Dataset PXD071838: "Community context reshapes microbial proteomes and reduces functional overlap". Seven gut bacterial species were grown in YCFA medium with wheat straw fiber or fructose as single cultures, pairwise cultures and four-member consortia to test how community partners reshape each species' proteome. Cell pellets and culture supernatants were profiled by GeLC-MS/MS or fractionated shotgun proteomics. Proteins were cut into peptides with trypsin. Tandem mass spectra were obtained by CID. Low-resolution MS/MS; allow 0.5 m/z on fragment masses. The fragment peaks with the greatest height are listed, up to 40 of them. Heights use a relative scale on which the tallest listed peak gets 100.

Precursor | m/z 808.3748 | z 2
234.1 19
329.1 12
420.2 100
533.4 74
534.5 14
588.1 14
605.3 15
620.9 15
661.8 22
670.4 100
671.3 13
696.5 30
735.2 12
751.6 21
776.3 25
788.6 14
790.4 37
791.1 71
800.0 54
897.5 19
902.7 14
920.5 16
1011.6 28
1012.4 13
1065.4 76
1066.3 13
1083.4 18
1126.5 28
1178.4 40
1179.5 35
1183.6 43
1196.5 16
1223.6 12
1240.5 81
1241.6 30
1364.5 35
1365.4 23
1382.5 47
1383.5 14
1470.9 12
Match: EFVGGDNSNYLWSK, 99%
Modifications: none
Formula: C73H102N18O24
Monoisotopic mass: 1614.7314 Da
Explained intensity: 75%
Backbone bonds with an ion: 10 of 13
From protein: Glycosyl hydrolase family 67 N-terminus (SAMN02745229_03857, A0A1M6F6W8)
Organism: Butyrivibrio fibrisolvens
Neutral mass: 1614.735 Da
Ion assignments:
y2	234.1
y3	420.2
y4	533.4
y4 iso1	534.5
b6	605.3
y11++	620.9
y12++	670.4
y5	696.5
y7	897.5
b9	920.5
y8	1011.6
y8 iso1	1012.4
b10-H2O	1065.4
b10-H2O iso1	1066.3
b10	1083.4
y9	1126.5
b11-H2O	1178.4
b11-H2O iso1	1179.5
y10	1183.6
b11	1196.5
y11-NH3	1223.6
y11	1240.5
y11 iso1	1241.6
b12-H2O	1364.5
b12-H2O iso1	1365.4
b12	1382.5
b12 iso1	1383.5